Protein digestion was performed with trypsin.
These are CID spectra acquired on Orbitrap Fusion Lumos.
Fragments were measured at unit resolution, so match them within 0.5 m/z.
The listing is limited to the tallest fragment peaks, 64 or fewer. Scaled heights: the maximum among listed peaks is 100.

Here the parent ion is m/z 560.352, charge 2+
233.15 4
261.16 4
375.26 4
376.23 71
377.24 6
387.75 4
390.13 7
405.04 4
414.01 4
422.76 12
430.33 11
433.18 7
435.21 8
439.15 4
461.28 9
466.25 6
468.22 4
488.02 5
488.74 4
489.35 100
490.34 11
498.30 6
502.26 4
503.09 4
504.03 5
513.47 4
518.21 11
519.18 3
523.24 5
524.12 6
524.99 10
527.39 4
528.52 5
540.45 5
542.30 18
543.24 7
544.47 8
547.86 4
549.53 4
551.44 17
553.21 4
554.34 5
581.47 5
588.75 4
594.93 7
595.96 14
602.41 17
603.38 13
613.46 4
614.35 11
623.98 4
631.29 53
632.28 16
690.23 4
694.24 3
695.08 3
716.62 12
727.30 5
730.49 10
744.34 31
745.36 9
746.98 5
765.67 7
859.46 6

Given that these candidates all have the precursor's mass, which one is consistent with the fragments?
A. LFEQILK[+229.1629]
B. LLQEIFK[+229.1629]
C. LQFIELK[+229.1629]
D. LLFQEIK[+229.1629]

The answer is A. Ion types: b and y; matched: 12 for A, 5 for B, 6 for C and 6 for D.

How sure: 99%
Fragment ions: 376.23 y1, 489.35 y2, 602.41 y3, 730.49 y4, 859.46 y5, 430.33 y5++, 261.16 b2, 390.13 b3, 518.21 b4, 631.29 b5, 744.34 b6, 614.35 b5-NH3, 727.30 b6-NH3, 233.15 a2, 551.44 precursor-H2O++, 377.24 y1 iso1, 490.34 y2 iso1, 519.18 b4 iso1, 632.28 b5 iso1, 745.36 b6 iso1